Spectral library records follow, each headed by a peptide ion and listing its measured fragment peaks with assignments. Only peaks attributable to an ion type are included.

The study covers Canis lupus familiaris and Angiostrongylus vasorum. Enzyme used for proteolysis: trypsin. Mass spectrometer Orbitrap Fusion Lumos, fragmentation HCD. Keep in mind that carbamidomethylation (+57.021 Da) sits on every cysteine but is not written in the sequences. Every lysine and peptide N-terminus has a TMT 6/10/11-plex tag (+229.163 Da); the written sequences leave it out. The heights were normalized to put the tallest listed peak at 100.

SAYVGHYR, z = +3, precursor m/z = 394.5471
#1 136.0752;61 (immonium Y)
#2 175.1182;39 (y1)
#3 230.1695;37 (cleaved tag)
#4 238.1236;31 (y3++)
#5 317.2017;80 (b1)
#6 338.1810;56 (y2)
#7 388.2382;100 (b2)
#8 475.2393;34 (y3)
#9 523.3067;58 (a3)
#10 532.2609;41 (y4)
#11 551.3007;48 (b3)
Confidence in the match: 99%